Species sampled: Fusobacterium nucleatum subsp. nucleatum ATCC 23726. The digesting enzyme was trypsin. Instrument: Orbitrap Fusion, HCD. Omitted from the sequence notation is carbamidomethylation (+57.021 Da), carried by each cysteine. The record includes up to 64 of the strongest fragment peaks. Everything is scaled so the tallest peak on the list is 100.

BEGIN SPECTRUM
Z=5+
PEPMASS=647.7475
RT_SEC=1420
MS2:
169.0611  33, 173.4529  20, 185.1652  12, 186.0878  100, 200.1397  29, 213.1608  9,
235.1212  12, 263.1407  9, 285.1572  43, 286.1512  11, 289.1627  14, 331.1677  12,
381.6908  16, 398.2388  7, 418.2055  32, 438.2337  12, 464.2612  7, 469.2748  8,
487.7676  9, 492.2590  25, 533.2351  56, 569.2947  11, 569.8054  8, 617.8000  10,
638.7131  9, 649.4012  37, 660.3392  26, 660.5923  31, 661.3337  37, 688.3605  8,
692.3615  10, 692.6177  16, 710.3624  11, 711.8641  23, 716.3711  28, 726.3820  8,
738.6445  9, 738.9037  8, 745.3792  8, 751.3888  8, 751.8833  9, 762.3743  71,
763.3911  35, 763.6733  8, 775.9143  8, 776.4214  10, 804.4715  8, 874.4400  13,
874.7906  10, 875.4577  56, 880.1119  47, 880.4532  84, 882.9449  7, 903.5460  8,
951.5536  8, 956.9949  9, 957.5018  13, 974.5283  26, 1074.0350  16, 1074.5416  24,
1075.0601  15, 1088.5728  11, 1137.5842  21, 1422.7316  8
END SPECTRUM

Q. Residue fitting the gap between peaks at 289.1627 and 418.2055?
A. The gap equals 129.0428 and corresponds to glutamate (E), which has a residue mass of 129.0426.

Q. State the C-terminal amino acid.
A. R = arginine.

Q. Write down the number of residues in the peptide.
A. The peptide is 30 residues long.

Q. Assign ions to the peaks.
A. b2-NH3+ (169.06), VL-CO internal (185.17), b2+ (186.09), AK internal (200.14), VL internal (213.16), HP internal (235.12), VY internal (263.14), b3+ (285.16), y3+ (289.16), y6++ (331.17), y7++ (381.69), b4+ (398.24), y4+ (418.21), y8++ (438.23), b5+ (469.27), y9++ (487.77), PGSIH internal (492.26), y5+ (533.24), y10++ (569.29), y6+ (661.33), y13++ (711.86), y19+++ (716.37), y7+ (762.37), y14++ (775.91), y14++ isotope (776.42), y8+ (875.46), y24+++ (880.11), y24+++ isotope (880.45), b10+ (951.55), y17++ (956.99), y9-NH3+ (957.50), y9+ (974.53), y19++ (1074.04), y19++ isotope (1074.54), y10+ (1137.58), y13+ (1422.73)

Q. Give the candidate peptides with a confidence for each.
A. GQVLAKPGSIHPHTNFKGEVYVLTKDEGGR, secure

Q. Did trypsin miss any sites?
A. The sequence shows 2: after K17 and K25.